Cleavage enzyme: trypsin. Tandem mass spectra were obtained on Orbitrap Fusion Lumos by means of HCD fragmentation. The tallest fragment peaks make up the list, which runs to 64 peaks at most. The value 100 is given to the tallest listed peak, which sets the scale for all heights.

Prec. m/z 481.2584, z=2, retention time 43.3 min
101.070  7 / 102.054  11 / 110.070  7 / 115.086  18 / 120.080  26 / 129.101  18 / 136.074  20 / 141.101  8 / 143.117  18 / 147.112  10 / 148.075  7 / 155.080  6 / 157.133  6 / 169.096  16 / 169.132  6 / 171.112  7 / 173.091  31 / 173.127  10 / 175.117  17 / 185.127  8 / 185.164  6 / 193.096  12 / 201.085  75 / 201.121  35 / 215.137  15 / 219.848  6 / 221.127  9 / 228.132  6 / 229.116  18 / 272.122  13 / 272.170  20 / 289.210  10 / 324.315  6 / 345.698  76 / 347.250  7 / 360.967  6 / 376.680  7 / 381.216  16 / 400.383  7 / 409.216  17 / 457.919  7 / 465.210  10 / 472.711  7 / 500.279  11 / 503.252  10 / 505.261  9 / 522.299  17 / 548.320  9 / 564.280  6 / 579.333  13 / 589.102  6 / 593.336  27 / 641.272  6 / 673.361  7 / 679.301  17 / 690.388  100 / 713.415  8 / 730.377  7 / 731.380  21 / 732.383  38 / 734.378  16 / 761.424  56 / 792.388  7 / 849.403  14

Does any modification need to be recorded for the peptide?
None.

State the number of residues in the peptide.
9 amino acid residues.

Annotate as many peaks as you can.
175.117: y1 +R, 409.216: y3 +FS, 522.299: y4 +L, 593.336: y5 +A, 690.388: y6 +P, 345.698: y6^2, 761.424: y7 +A, 381.216: y7^2, 201.085: b2 +AE, 272.122: b3 +A, 673.361: y6-NH3, 173.091: a2, 141.101: int AP-CO, 157.133: int AL-CO, 169.096: int AP, 185.127: int AL, 102.054: imm E, 120.080: imm F

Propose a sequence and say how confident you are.
- AEAPALFSR 99%

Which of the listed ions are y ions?
y1, y3, y4, y5, y6 and y7.

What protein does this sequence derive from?
Receptor-type tyrosine-protein phosphatase-like N (PTPRN, Q16849), residues 238 to 246.

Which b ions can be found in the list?
b2 and b3.